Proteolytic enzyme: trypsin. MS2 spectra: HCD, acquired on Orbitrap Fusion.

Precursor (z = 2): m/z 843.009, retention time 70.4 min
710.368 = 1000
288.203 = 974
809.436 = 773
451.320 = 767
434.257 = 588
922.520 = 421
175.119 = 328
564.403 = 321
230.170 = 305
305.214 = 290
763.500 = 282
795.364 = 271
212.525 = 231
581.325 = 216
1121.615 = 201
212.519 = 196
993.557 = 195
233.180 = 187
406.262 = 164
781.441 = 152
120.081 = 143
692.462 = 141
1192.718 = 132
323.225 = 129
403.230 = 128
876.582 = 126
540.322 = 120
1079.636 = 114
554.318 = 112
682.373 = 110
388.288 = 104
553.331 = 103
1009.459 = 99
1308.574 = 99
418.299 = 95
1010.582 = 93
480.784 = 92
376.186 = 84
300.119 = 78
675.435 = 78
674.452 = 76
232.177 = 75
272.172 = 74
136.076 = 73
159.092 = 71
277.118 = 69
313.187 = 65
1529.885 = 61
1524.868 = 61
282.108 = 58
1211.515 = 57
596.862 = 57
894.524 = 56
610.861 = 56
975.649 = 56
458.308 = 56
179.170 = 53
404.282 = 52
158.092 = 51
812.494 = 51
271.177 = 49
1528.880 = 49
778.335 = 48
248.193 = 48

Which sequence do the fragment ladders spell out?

The precursor ion (m/z 843.009, charge 2+) has a neutral mass of 1684.003 Da.

The y-ion series, read from the C-terminus, with a start of 19.018 (water plus a proton):
y1 451.320: +432.302 = K(+304.21)
y2 564.403: +113.083 = L/I
y3 692.462: +128.059 = Q
y4 763.500: +71.038 = A
y5 876.582: +113.082 = L/I
y6 975.649: +99.067 = V
Mass difference, last y ion to MH+: 709.36 = a gap (residues unknown)

b fragments, read from the N-terminus, starting with one proton (1.007):
b1 434.257: +433.250 = E with the terminal +304.21
b2 581.325: +147.068 = F
b3 710.368: +129.043 = E
b4 809.436: +99.068 = V
b5 922.520: +113.084 = L/I
b6 993.557: +71.037 = A
b7 1121.615: +128.058 = Q
Difference between MH+ less water and the last b ion: 545.39 = tentatively K(+304.21) + L/I, order unknown

Calculated mass 1684.006 Da; matched peptide (+304.21)-EFEVIAQIK(+304.21). The ladders do not distinguish L from I.

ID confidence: 0.99
Annotation:
120.081: imm F
277.118: internal FE
305.214: tag ion
313.187: internal IAQ
376.186: internal FEV
406.262: a1
434.257: b1
451.320: y1
553.331: a2
564.403: y2
581.325: b2
674.452: y3-H2O
675.435: y3-NH3
682.373: a3
692.462: y3
710.368: b3
763.500: y4
781.441: a4
809.436: b4
876.582: y5
894.524: a5
922.520: b5
975.649: y6
993.557: b6
1121.615: b7